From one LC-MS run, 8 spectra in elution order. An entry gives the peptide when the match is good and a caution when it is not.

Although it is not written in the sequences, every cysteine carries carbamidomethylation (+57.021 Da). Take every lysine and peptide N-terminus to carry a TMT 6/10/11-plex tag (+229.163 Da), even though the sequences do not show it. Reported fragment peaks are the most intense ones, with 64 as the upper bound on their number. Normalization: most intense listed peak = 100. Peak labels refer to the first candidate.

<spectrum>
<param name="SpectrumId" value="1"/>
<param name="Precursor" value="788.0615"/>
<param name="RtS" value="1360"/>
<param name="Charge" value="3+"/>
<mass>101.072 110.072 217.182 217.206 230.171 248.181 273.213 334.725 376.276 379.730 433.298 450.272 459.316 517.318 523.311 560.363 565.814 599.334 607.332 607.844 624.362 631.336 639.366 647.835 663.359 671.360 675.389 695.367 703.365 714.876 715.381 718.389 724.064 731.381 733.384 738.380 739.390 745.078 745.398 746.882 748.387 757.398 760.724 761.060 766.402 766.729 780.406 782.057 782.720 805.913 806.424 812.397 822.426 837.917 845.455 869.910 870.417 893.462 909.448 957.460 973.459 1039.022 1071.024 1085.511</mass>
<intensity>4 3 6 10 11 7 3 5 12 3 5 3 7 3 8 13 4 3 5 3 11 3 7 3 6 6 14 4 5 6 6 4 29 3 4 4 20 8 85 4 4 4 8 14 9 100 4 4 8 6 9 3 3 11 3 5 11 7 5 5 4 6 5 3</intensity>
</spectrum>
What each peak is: 376.276 (y(1) +K), 523.311 (y(2) +M[Oxidation]), 624.362 (y(3) +T), 739.390 (y(4) +D), 870.417 (y(5) +M), 957.460 (y(6) +S), 1085.511 (y(7) +Q), 703.365 (b(11)²⁺), 746.882 (b(12)²⁺ +S), 812.397 (b(13)²⁺ +M), 869.910 (b(14)²⁺ +D), 459.316 (y(2)-CH4SO), 560.363 (y(3)-CH4SO), 607.332 (y(3)-NH3), 675.389 (y(4)-CH4SO), 806.424 (y(5)-CH4SO), 893.462 (y(6)-CH4SO), 766.729 (precursor-CH4SO³⁺), 782.057 (precursor-H2O³⁺), 101.072 (immonium Q), 230.171 (tag ion)
Rank 1: GRPMVISSGM[Dioxidation]QSMDTM[Oxidation]K
P(correct): 50%
Next best: GRPM[Dioxidation]VISSGMQSMDTM[Oxidation]K - 35%
Measured neutral mass: 2361.163 Da

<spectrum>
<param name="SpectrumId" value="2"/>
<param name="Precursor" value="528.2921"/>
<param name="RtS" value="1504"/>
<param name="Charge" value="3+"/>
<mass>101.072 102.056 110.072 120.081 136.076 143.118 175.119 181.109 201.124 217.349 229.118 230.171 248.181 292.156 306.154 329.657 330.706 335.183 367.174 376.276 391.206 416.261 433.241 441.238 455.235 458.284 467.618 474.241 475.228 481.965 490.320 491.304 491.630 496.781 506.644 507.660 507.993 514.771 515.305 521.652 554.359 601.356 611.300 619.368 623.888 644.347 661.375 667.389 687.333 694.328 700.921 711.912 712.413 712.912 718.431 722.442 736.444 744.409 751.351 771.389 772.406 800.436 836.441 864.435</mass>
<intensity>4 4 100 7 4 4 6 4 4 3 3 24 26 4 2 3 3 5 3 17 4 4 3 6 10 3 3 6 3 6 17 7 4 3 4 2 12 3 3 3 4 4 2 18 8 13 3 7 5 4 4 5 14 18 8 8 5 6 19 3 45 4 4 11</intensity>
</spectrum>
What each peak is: 376.276 (y(1) +K), 490.320 (y(2) +N), 619.368 (y(3) +E), 718.431 (y(4) +V), 416.261 (y(5)²⁺ +I), 694.328 (b(4)), 751.351 (b(5) +G), 864.435 (b(6) +I), 601.356 (y(3)-H2O), 800.436 (b(6)-CH4SO), 836.441 (a(6)), 102.056 (immonium E), 230.171 (tag ion)
Rank 1: DM[Oxidation]TTGIVENK via the M+1 peak
P(correct): 99%
Monoisotopic mass: 1580.8486 Da
Matched intensity: 25%
Bonds covered: 6 of 9
Measured neutral mass: 1581.854 Da (M+1 peak)

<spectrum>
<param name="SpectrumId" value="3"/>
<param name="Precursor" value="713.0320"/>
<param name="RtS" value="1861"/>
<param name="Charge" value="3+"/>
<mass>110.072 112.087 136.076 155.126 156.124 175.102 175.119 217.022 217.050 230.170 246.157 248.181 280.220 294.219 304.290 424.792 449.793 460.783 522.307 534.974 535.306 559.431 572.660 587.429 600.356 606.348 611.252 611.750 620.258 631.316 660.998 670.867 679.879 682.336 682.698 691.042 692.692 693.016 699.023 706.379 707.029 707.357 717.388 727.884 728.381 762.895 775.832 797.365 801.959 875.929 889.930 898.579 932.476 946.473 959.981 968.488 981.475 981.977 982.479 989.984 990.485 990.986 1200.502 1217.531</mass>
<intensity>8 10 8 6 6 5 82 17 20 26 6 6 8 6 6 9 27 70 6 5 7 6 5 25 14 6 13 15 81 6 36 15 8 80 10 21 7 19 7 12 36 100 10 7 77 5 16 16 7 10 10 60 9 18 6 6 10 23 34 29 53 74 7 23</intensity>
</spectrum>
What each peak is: 175.119 (y(1) +R), 246.157 (y(2) +A), 522.307 (y(4) +YL), 682.336 (y(5) +C), 797.365 (y(6) +D), 1217.531 (y(9) +QYE), 775.832 (y(12)²⁺ +PVD[Cation:Na]), 587.429 (b(1) +K), 294.219 (b(1)²⁺), 460.783 (b(4)²⁺ +PVD[Cation:Na]), 606.348 (b(6)²⁺ +QY), 670.867 (b(7)²⁺ +E), 728.381 (b(8)²⁺ +D), 889.930 (b(10)²⁺ +CY), 946.473 (b(11)²⁺ +L), 1200.502 (y(9)-NH3), 559.431 (a(1)), 707.029 (precursor-H2O³⁺), 707.357 (precursor-NH3³⁺), 112.087 (immonium R-NH3), 136.076 (immonium Y), 230.170 (tag ion)
Rank 1: KPVDQYEDCYLAR plus a sodium ion in place of a proton (+21.982 Da), site not determined
P(correct): 90%
Measured neutral mass: 2136.074 Da

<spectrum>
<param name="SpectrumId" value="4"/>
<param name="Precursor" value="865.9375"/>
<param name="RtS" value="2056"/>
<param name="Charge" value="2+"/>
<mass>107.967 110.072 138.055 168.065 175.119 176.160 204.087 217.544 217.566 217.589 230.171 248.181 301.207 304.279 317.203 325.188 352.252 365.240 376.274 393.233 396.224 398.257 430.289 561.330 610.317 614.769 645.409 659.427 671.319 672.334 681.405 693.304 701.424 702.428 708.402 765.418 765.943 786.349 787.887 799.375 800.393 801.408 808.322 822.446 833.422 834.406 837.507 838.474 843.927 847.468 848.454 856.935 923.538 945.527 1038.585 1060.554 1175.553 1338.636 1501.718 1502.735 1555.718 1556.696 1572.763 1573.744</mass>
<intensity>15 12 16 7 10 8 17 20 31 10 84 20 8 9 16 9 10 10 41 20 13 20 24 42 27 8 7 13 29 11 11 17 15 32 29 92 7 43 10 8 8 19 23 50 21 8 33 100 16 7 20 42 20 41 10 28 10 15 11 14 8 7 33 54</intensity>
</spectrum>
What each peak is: 376.274 (y(1) +K), 659.427 (y(4) +PSV), 923.538 (y(6) +TY), 1060.554 (y(7) +D[Cation:Na]), 1175.553 (y(8) +D), 1338.636 (y(9) +Y), 393.233 (b(1) +Y), 671.319 (b(3) +YD), 808.322 (b(4) +D[Cation:Na]), 365.240 (a(1)), 856.935 (precursor-H2O²⁺), 230.171 (tag ion)
Rank 1: YYDDTYPSVK, carrying a sodium ion in place of a proton (+21.982 Da) at an undetermined site
P(correct): 90%
Measured neutral mass: 1729.860 Da

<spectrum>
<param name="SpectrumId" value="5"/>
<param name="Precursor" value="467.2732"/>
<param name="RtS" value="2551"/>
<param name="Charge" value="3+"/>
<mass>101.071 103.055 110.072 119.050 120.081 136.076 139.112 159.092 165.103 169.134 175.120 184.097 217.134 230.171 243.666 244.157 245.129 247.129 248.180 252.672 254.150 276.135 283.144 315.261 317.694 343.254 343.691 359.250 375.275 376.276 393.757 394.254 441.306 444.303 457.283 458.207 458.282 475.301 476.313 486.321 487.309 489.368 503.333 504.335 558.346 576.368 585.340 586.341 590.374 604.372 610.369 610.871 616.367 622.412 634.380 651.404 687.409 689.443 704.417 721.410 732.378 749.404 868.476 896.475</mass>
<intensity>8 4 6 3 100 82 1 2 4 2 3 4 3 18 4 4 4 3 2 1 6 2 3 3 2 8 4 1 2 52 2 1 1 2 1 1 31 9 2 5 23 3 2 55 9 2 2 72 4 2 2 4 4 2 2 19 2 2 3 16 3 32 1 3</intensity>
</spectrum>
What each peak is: 376.276 (y(1) +K), 504.335 (y(2) +Q), 252.672 (y(2)²⁺), 651.404 (y(3) +F), 343.254 (b(1) +L), 458.282 (b(2) +N[Deamidated]), 586.341 (b(3) +Q), 749.404 (b(4) +Y), 896.475 (b(5) +F), 359.250 (y(1)-NH3), 486.321 (y(2)-H2O), 487.309 (y(2)-NH3), 244.157 (y(2)-NH3²⁺), 634.380 (y(3)-NH3), 317.694 (y(3)-NH3²⁺), 732.378 (b(4)-NH3), 315.261 (a(1)), 558.346 (a(3)), 721.410 (a(4)), 868.476 (a(5)), 276.135 (internal-FQ), 101.071 (immonium Q), 120.081 (immonium F), 136.076 (immonium Y), 230.171 (tag ion)
Rank 1: LN[Deamidated]QYFQK
P(correct): 99%
Monoisotopic mass: 1398.7913 Da
Matched intensity: 83%
Bonds covered: 6 of 6
Measured neutral mass: 1398.798 Da

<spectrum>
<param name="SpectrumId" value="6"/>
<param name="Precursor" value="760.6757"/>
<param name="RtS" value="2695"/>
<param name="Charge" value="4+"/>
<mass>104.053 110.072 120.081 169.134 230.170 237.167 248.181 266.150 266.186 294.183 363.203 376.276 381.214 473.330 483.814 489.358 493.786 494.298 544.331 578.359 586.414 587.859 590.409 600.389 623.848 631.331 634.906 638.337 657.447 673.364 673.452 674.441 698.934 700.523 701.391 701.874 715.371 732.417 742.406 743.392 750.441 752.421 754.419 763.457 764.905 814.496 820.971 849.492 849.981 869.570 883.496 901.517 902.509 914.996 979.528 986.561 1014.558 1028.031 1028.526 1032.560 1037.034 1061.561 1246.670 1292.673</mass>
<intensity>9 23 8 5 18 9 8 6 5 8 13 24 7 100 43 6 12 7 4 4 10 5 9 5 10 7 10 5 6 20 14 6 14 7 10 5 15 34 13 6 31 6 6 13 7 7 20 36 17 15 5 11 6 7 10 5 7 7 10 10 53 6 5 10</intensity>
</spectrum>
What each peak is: 376.276 (y(1) +K), 473.330 (y(2) +P), 237.167 (y(2)²⁺), 586.414 (y(3) +L), 673.452 (y(4) +S), 869.570 (y(6) +PV), 483.814 (y(7)²⁺ +P), 700.523 (b(2) +LK), 578.359 (b(6)²⁺), 634.906 (b(7)²⁺ +L), 698.934 (b(8)²⁺ +Q), 763.457 (b(9)²⁺ +E), 820.971 (b(10)²⁺ +N[Deamidated]), 849.492 (b(11)²⁺ +G), 914.996 (b(12)²⁺ +M), 979.528 (b(13)²⁺ +E), 1037.034 (b(14)²⁺ +D), 1028.031 (b(14)-H2O²⁺), 1028.526 (b(14)-NH3²⁺), 294.183 (internal-PPV), 381.214 (internal-PPVS), 494.298 (internal-PPVSL), 104.053 (immonium M), 230.170 (tag ion)
Rank 1: LKPQETLQEN[Deamidated]GMEDPPVSLPK via the M+1 peak
P(correct): 90%
Monoisotopic mass: 3037.6614 Da
Matched intensity: 54%
Bonds covered: 15 of 20
Measured neutral mass: 3038.674 Da (M+1 peak)

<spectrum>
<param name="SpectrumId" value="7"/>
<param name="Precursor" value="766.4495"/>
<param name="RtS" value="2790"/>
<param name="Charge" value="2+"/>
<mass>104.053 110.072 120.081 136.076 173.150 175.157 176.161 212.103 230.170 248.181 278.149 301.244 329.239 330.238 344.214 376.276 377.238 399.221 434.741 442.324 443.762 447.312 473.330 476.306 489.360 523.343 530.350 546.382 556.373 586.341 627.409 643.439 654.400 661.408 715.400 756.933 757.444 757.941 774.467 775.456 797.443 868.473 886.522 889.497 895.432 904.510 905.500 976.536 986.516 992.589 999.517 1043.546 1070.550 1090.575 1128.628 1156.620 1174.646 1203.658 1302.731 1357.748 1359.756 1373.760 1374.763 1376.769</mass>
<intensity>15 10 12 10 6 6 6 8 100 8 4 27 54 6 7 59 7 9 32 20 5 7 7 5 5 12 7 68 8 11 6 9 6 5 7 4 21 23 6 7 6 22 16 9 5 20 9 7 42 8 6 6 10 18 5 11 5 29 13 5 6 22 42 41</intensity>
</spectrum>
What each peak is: 376.276 (y(1) +K), 489.360 (y(2) +L), 546.382 (y(3) +G), 661.408 (y(4) +D), 905.500 (y(6) +FD[Dehydrated]), 976.536 (y(7) +A), 1090.575 (y(8) +N), 1203.658 (y(9) +I), 329.239 (b(1) +V), 442.324 (b(2) +I), 627.409 (b(4) +NA), 774.467 (b(5) +F), 986.516 (b(7) +D[Dehydrated]D), 1043.546 (b(8) +G), 1156.620 (b(9) +L), 301.244 (a(1)), 1128.628 (a(9)), 757.444 (precursor-H2O²⁺), 757.941 (precursor-NH3²⁺), 120.081 (immonium F), 230.170 (tag ion)
Rank 1: VINAFD[Dehydrated]DGLK
P(correct): 60%
Next best: VINAFDD[Dehydrated]GLK - 30%
Measured neutral mass: 1530.884 Da

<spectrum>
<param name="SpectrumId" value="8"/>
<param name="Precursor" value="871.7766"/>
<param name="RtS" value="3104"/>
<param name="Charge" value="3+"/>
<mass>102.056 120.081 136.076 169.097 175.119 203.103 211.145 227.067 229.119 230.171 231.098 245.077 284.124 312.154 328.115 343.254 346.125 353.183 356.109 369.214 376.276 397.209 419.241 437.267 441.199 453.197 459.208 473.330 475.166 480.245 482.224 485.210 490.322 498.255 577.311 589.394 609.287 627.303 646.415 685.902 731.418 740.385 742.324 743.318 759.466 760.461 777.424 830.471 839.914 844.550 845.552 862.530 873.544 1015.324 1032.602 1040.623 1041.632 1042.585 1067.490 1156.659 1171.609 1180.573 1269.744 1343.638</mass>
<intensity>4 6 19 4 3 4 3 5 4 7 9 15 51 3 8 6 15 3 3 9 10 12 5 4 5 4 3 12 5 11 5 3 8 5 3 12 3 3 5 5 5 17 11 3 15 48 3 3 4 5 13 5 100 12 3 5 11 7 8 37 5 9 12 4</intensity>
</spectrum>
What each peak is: 175.119 (y(1) +R), 419.241 (y(3) +PF), 1171.609 (y(10)), 740.385 (b(4)), 1067.490 (b(7) +PN[Deamidated]D), 1180.573 (b(8) +L), 1343.638 (b(9) +Y), 102.056 (immonium E), 120.081 (immonium F), 136.076 (immonium Y), 230.171 (tag ion)
Rank 1: FEAYPN[Deamidated]DLYVEGLPENIPFR
P(correct): 80%
Measured neutral mass: 2612.308 Da

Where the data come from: Biological source: Rattus norvegicus. The study asks how gonadotropin-releasing hormone (GnRH) stimulation changes protein abundance and protein phosphorylation in the rat adenohypophysis, in relation to FSH synthesis and secretion. Male rats received a GnRH analog (gonadorelin) or served as negative controls, three pooled replicates per group. Samples were TMT-labelled, combined, fractionated by high-pH HPLC and analysed for the proteome and an IMAC-enriched phosphoproteome. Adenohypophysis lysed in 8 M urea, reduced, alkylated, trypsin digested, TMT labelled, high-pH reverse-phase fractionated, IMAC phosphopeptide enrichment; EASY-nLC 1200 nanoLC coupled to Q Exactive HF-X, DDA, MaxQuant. Sample conditions: material: adenohypophysis; multiplexed conditions: negative control and GnRH (gonadorelin) treated. The peptides come from proteins digested with trypsin. The fragments were produced by HCD.